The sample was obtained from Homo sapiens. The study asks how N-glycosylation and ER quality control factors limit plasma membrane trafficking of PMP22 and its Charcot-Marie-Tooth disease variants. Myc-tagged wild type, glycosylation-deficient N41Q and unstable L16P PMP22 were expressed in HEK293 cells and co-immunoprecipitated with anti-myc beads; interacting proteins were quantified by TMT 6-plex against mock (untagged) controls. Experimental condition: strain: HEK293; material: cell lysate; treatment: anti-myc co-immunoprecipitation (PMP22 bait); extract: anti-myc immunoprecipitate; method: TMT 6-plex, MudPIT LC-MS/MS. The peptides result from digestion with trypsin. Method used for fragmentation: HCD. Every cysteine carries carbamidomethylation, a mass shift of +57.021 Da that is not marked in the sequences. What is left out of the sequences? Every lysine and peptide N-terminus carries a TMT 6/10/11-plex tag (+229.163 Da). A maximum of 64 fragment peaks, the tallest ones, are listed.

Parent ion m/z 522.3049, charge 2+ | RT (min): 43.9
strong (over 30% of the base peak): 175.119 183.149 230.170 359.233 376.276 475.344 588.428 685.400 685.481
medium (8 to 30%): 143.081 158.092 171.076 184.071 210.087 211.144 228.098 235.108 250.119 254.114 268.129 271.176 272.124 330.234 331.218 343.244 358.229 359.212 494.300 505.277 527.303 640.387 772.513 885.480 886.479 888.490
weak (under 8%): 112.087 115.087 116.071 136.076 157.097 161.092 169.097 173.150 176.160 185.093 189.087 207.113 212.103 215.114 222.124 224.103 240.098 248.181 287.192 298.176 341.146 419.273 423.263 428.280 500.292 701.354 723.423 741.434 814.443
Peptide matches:
  EPALTAGR (prob. 99%)
PTMs: only the fixed ones
Molecular formula: C42[13C]4H79N12[15N]O14
Theoretical neutral mass: 1042.5974 Da
Precursor mass error: -2.1 ppm
Explained intensity: 24%
From protein: Interferon regulatory factor 2-binding protein 2 (IRF2BP2, Q7Z5L9)
Location: 328-335
Species: Homo sapiens
Precursor neutral mass: 1042.595 Da
Order not shown by the fragments: P2-A3, A6-G7
Peak labels: {"112.087": "immonium R-NH3", "158.092": "y1-NH3", "175.119": "y1", "215.114": "y2-NH3", "230.170": "cleaved tag", "331.218": "a1", "359.212": "b1", "527.303": "b3", "640.387": "b4", "685.400": "y7", "723.423": "b5-H2O", "741.434": "b5"}